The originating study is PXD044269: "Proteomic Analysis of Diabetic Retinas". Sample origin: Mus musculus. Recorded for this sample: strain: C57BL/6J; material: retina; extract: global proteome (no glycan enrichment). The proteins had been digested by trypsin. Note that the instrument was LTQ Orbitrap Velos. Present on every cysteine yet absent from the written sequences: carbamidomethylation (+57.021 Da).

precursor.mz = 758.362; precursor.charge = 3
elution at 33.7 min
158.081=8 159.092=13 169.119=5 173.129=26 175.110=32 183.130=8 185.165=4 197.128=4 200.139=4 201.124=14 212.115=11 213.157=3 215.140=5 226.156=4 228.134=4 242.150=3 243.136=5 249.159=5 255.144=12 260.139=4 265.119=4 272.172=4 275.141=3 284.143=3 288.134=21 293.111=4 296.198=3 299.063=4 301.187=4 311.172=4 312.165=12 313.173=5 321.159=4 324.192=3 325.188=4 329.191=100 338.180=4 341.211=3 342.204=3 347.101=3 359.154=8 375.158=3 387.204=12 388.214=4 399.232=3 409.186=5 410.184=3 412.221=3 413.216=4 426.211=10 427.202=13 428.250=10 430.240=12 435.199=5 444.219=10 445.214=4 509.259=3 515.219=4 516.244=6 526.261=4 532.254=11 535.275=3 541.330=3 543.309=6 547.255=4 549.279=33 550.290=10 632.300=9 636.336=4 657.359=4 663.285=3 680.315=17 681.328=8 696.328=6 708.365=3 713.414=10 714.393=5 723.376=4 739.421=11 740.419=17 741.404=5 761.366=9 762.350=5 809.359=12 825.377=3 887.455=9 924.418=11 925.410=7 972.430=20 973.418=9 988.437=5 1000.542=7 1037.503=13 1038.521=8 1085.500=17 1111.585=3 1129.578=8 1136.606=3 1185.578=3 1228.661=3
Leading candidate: SLQVLEGCW[+15.9949]VLYEMPNYR, probability 99%
Mods: oxidation on W9 | From protein: Gamma-crystallin C (Crygc, Q61597) | Position in protein: 123-140 | Protein's organism: Mus musculus
Assigned peaks: 159.092 (imm. W), 173.129 (a2), 201.124 (b2), 275.141 (y4^2), 301.187 (a3), 311.172 (b3-H2O), 321.159 (y2-NH3), 324.192 (internal-VLE-H2O), 338.180 (y2), 342.204 (internal-VLE), 347.101 (internal-EGC), 428.250 (b4), 435.199 (y3-NH3), 532.254 (y4-NH3), 541.330 (b5), 549.279 (y4), 663.285 (y5-NH3), 680.315 (y5), 809.359 (y6), 972.430 (y7), 1085.500 (y8)